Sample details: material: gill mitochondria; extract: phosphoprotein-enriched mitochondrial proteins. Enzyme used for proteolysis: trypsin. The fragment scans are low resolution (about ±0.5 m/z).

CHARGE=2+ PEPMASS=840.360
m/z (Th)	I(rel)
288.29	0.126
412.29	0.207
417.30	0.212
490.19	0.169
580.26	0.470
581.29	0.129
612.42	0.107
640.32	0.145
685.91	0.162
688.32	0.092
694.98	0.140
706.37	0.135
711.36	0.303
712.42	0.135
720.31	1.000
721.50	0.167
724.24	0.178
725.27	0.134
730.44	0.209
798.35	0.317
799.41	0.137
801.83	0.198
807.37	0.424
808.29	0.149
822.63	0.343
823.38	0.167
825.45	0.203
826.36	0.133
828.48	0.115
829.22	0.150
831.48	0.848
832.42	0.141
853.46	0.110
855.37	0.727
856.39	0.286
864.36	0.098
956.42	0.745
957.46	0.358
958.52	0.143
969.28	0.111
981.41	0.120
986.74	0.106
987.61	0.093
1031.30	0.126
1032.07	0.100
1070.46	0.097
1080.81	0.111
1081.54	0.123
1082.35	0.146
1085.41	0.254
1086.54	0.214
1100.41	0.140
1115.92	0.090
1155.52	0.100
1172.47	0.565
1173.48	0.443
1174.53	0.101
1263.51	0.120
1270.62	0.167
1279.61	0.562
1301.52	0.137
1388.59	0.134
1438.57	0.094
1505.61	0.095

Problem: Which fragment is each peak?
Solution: 831.48 is precursor-H2O++ | 956.42 is y8 | 855.37 is y7 | 1172.47 is y10 | 580.26 is y4 | 1173.48 is y10 isotope | 807.37 is b8-H2O | 957.46 is y8 isotope | 798.35 is y6 | 711.36 is y5 | 856.39 is y7 isotope | 1085.41 is y9 | 1086.54 is y9 isotope | 417.30 is y3 | 730.44 is y13++ | 724.24 is b7 | 490.19 is b5-H2O | 808.29 is b8-H2O isotope | 1082.35 is b11-H2O | 694.98 is y12++ | 1100.41 is b11 | 1301.52 is y11 | 799.41 is y6 isotope | 712.42 is y5 isotope | 1388.59 is y12 | 581.29 is y4 isotope | 288.29 is y2 | 1263.51 is b12 | 969.28 is b10 | 1155.52 is y10-NH3 | 864.36 is b9-H2O | 1505.61 is b14

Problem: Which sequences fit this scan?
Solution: GYASESETGSMYELR
Confidence: 0.90

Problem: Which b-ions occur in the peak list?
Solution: b7, b10, b11, b12 and b14.

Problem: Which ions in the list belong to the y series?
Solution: y2, y3, y4, y5, y6, y7, y8, y9, y10, y11, y12 and y13.

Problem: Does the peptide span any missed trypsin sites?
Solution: Missed cleavages: none.

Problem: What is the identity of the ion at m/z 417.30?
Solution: m/z 417.30 is y3: the last 3 residues (ELR), charge 1+.